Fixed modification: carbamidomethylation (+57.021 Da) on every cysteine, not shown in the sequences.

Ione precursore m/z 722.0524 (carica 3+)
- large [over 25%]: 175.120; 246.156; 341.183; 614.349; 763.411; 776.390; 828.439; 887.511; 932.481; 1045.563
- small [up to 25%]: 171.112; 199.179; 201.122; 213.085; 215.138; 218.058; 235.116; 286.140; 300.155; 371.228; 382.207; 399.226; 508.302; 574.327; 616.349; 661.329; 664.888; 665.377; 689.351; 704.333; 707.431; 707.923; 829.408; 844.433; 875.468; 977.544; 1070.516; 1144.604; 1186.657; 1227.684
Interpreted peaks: y1 +R 175.120; y6 763.411; y6++ 382.207; y8 +TL 977.544; b2 +HP 235.116; b6 661.329; b8 +PA 829.408; b11-H2O 1070.516
Assignment: HPPTLDPATGTVTLPESFKR [90%]
Modifications: none
Theoretical neutral mass: 2163.1324 Da
Error: +1.4 ppm
Intensity explained: 20%
Cleavages seen: 6 of 19
From protein: Broad-specificity linear acyl-CoA dehydrogenase FadE5 (FRAAL0066, Q0RUJ1)
Residues: 114-133
Protein's organism: Frankia alni
Precursor neutral mass: 2163.135 Da
Order not fixed by the main ion series: H1-P2, P3-D6, P7-A8, T9-V12, T13-L14, P15-K19

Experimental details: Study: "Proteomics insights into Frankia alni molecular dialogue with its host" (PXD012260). The sample material stems from Frankia alni ACN14a. The sample: strain: ACN14a. Cleavage enzyme: trypsin. Source instrument: Q Exactive.